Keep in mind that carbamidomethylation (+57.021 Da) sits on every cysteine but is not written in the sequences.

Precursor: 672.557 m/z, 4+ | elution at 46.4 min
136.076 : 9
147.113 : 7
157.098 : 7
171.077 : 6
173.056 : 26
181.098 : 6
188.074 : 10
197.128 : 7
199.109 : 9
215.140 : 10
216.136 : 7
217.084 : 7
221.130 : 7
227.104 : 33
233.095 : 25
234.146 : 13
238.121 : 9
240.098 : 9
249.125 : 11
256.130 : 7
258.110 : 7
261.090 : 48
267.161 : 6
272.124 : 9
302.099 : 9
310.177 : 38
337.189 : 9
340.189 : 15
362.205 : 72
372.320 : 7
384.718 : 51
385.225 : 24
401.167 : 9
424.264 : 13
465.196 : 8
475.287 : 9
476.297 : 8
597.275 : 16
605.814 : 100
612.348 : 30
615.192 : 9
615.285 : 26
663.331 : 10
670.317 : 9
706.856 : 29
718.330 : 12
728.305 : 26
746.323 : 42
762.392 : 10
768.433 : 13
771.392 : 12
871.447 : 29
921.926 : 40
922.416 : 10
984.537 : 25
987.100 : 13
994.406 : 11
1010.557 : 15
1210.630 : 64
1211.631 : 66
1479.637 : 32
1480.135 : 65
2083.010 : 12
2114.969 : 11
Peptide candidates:
1. MEVGPTMVGDEQ(+0.98)SDPELMQHLGASK | 0.98
Chemical formula: C111H179N29O42S3
Monoisotopic mass: 2686.1925 Da
Protein match: GTP cyclohydrolase 1 feedback regulatory protein (GCHFR, P30047)
Protein's organism: Homo sapiens
Observed mass: 2686.199 Da
Order taken from the database: M1-E2, V3-T6, G9-Q12, P15-E16, M18-Q19, G22-A23
Fragment annotation:
m/z 605.814: y(11)^2
m/z 362.205: y(4)
m/z 1211.631: y(11)+i
m/z 1210.630: y(11)
m/z 261.090: b(2)
m/z 746.323: b(7)
m/z 921.926: y(17)^2
m/z 227.104: internal-PE
m/z 612.348: y(6)
m/z 871.447: y(8)
m/z 706.856: y(13)^2
m/z 173.056: internal-GD
m/z 615.285: b(6)
m/z 728.305: b(7)-H2O
m/z 233.095: a(2)
m/z 984.537: y(9)
m/z 597.275: b(6)-H2O
m/z 340.189: internal-PEL
m/z 234.146: y(2)
m/z 718.330: a(7)
m/z 663.331: y(12)^2
m/z 401.167: internal-VGDE
m/z 199.109: internal-PT
m/z 302.099: internal-GDE
m/z 272.124: internal-VGD
m/z 475.287: y(5)
m/z 238.121: internal-GPT-H2O
m/z 216.136: y(2)-H2O
m/z 217.084: internal-Q(+0.98)S
m/z 256.130: internal-GPT
m/z 147.113: y(1)
m/z 157.098: internal-VG
m/z 181.098: internal-PT-H2O

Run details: This one is from Homo sapiens. The protease used was trypsin. Fragment ions were generated by HCD.